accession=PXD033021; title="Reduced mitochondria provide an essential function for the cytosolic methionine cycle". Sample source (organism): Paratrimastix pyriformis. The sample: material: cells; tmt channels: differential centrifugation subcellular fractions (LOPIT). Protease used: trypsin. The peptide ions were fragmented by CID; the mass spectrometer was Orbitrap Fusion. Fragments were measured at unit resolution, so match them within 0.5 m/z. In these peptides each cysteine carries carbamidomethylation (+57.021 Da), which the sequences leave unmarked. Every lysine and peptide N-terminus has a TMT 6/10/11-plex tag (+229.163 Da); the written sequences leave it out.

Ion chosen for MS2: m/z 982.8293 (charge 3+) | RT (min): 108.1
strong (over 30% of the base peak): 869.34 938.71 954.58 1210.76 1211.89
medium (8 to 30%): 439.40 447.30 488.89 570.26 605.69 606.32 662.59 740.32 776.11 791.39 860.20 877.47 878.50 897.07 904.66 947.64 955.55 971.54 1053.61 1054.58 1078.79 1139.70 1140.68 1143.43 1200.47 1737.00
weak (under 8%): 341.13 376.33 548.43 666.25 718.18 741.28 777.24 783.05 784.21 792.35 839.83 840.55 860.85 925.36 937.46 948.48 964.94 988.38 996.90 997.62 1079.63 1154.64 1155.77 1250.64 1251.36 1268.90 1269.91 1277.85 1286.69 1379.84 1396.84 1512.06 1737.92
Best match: FTFDHVYAPGADQNTVYENTAK
Match confidence: 99%
Mods: only the fixed ones; Elemental formula: C128[13C]8H198N30[15N]2O41; Error: +2.0 ppm; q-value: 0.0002; Observed mass: 2945.466 Da
Identified fragments:
- 376.33: y1
- 439.40: b5++
- 447.30: y2
- 488.89: b6++
- 548.43: y3
- 570.26: b7++
- 605.69: b8++
- 662.59: y4
- 740.32: b4
- 741.28: b4 M+1
- 776.11: b12++
- 783.05: y12-H2O++
- 791.39: y5
- 792.35: y5 M+1
- 839.83: b13++
- 860.20: y14-H2O++
- 869.34: y14++
- 877.47: b5
- 878.50: b5 M+1
- 897.07: b14++
- 904.66: y15++
- 937.46: y6-NH3
- 938.71: b15-H2O++
- 947.64: b15++
- 954.58: y6
- 955.55: y6 M+1
- 996.90: b16++
- 1053.61: y7
- 1078.79: b17++
- 1139.70: b7
- 1140.68: b7 M+1
- 1143.43: b18++
- 1154.64: y8
- 1200.47: b19++
- 1210.76: b8
- 1211.89: b8 M+1
- 1268.90: y9
- 1379.84: y10-NH3
- 1396.84: y10
- 1512.06: y11
- 1737.00: y14
- 1737.92: y14 M+1